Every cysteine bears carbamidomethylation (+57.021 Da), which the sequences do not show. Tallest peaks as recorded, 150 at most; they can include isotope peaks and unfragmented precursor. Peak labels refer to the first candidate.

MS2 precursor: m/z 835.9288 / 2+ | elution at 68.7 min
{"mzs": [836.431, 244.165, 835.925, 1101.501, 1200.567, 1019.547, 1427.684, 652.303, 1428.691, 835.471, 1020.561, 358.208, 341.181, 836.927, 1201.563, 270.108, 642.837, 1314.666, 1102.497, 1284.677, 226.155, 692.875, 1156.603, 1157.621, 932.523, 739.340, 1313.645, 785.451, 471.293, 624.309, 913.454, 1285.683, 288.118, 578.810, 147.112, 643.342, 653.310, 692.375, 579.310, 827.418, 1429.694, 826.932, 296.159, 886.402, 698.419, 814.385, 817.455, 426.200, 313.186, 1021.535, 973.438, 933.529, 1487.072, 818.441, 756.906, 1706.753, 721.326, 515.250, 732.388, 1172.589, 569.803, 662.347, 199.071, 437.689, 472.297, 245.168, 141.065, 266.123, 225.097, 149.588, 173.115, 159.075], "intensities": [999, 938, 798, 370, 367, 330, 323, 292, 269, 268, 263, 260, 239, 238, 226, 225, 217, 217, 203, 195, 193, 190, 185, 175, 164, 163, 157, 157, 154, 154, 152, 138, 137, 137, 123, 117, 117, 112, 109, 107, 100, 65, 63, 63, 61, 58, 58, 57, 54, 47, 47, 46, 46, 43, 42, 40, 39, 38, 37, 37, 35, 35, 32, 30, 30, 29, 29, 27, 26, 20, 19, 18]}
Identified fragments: 147.112: y1 +K, 244.165: y2 +P, 358.208: y3 +N, 471.293: y4 +L, 698.419: y7 +GAV, 785.451: y8 +S, 932.523: y9 +F, 1019.547: y10 +S, 1156.603: y11 +H, 578.810: y11 2+, 1284.677: y13 +GA, 642.837: y13 2+, 692.375: y14 2+ +V, 756.906: y15 2+ +E, 159.075: b2 +AS, 288.118: b3 +E, 515.250: b6 +VGA, 652.303: b7 +H, 739.340: b8 +S, 886.402: b9 +F, 973.438: b10 +S, 1101.501: b12 +GA, 1200.567: b13 +V, 1313.645: b14 +L, 1427.684: b15 +N, 226.155: y2-H2O, 341.181: y3-NH3, 569.803: y11-H2O 2+, 141.065: b2-H2O, 270.108: b3-H2O, 426.200: b5-H2O, 721.326: b8-H2O, 624.309: a7, 826.932: precursor-H2O 2+, 827.418: precursor-NH3 2+, 835.925: precursor 2+, 225.097: internal HS, 266.123: internal GAH, 245.168: y2 isotope, 472.297: y4 isotope, 579.310: y11 2+ isotope, 643.342: y13 2+ isotope, 653.310: b7 isotope, 836.431: precursor 2+ isotope, 836.927: precursor 2+ 2nd isotope, 933.529: y9 isotope, 1102.497: b12 isotope, 1201.563: b13 isotope, 1285.683: y13 isotope, 1428.691: b15 isotope, 1429.694: b15 2nd isotope
Potential peptides:
- ASEVGAHSFSGAVLNPK, probability 0.99
Mods: none
Precursor error: +0.4 ppm
Backbone bonds with an ion: 13 of 16
Order taken from the database: A1-S2, G5-A6, G11-A12

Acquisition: Proteolytic enzyme: trypsin. The data were collected using HCD fragmentation.